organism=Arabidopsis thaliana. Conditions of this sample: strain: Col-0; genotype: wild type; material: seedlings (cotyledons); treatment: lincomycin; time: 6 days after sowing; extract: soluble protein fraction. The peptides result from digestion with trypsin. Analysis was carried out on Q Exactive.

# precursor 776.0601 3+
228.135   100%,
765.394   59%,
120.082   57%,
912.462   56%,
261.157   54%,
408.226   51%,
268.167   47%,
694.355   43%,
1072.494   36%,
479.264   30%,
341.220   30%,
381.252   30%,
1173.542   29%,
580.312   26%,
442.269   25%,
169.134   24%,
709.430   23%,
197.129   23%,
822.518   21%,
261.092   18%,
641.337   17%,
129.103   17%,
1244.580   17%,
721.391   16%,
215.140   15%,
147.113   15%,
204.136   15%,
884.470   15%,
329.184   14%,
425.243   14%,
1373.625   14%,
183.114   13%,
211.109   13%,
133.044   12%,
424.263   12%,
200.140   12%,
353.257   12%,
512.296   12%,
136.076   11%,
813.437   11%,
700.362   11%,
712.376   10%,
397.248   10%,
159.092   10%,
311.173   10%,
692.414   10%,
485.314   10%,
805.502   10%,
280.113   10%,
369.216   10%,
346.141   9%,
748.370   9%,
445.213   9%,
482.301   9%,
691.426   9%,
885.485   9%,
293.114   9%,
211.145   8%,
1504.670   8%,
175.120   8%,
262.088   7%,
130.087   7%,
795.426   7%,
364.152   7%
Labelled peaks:
* 120.08 = imm(F)
* 129.10 = y1-H2O
* 130.09 = y1-NH3
* 133.04 = imm(C(cam))
* 147.11 = y1
* 169.13 = int(PV-CO)
* 197.13 = int(PV)
* 200.14 = a2
* 204.14 = y2
* 211.11 = b2-NH3
* 215.14 = int(LT)
* 228.14 = b2
* 261.09 = int(ME)
* 261.16 = y3
* 262.09 = int(TC(+57.02))
* 268.17 = int(PVA)
* 311.17 = int(NLT-H2O)
* 329.18 = int(NLT)
* 341.22 = b3
* 369.22 = int(TPVA)
* 381.25 = int(PVAL)
* 408.23 = y4
* 425.24 = b4-NH3
* 442.27 = b4
* 445.21 = int(ALME)
* 479.26 = y5
* 512.30 = int(PVALM)
* 580.31 = y6
* 641.34 = int(PVALME)
* 694.36 = y7
* 709.43 = b7
* 748.37 = y8-NH3
* 765.39 = y8
* 822.52 = b8
* 912.46 = y9
* 1072.49 = y10
* 1173.54 = y11
* 1244.58 = y12
* 1373.63 = y13
* 1504.67 = y14
Possible peptides:
  INLTPVALMEATC(+57.02)FANTAFGGK (confidence 0.99)
Mods: carbamidomethylation on C13
Chemical formula: C103H164N26O31S2
Mass error: +3.8 ppm
Matched intensity: 81%
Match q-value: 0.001
Residues whose order the peaks leave open: I1-N2, P5-A7